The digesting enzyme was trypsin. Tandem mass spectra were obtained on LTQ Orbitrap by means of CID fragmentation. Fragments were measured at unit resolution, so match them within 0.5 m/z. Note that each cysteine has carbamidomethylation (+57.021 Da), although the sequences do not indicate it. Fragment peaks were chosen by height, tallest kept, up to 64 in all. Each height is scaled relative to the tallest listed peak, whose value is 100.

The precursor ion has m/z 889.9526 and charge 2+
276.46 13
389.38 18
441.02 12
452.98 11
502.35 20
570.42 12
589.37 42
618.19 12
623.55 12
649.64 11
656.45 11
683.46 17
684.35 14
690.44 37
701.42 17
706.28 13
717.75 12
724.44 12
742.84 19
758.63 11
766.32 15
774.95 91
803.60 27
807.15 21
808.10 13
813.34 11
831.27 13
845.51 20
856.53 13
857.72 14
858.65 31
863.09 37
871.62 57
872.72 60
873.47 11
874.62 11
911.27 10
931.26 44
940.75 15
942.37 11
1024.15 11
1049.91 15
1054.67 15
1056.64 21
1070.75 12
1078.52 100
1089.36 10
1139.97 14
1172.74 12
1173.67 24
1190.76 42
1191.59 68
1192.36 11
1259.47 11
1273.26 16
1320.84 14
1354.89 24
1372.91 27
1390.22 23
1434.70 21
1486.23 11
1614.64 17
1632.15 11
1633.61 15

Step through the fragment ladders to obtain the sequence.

The precursor at m/z 889.9526 with charge 2+ has a neutral mass of 1777.891 Da.

Reading from the C-terminal end, the y series starts at water plus a proton (19.018):
y? 389.38: +370.36 = a gap that this step does not resolve
y? 502.35: +112.97 = L/I
y? 589.37: +87.02 = S
y? 690.44: +101.07 = T
y? 803.60: +113.16 = L/I
y? 931.26: +127.66 = K/Q
y? 1078.52: +147.26 = perhaps F, or M(+15.99)
y? 1191.59: +113.07 = L/I
y? 1320.84: +129.25 = E
y? 1434.70: +113.86 = N
Last y ion to whole peptide (MH+): 344.20 = a gap that this step does not resolve

The b ladder begins at 1.007 (a proton) and is read from the N-terminus:
b? 701.42: +700.41 = a gap that this step does not resolve
b? 1089.36: +387.94 = a gap that this step does not resolve
b? 1190.76: +101.40 = T

Combined: {344.20}NEL{147.26}(K/Q)LTSL{370.36}. These steps give only the mass of each gap. Leu and Ile weigh the same, so both are written L.

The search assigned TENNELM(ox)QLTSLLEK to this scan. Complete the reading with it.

344.20: TEN, 344.133 by calculation
147.26: M(ox), 147.035 by calculation
370.36: LEK, 370.222 by calculation
Peptide mass: 1777.877 Da (calculated).

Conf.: almost certain, 99%
Peak labels:
- 1078.52: y9
- 774.95: y13^2
- 1191.59: y10
- 931.26: y8
- 1190.76: b10
- 589.37: y5
- 690.44: y6
- 803.60: y7
- 1173.67: y10-H2O or b10-NH3
- 1434.70: y12
- 502.35: y4
- 389.38: y3
- 1614.64: b14-H2O
- 683.46: b6-H2O
- 701.42: b6
- 1320.84: y11
- 831.27: b7-NH3
- 570.42: b5-H2O
- 441.02: b4-H2O
- 1259.47: b11-H2O
- 1089.36: b9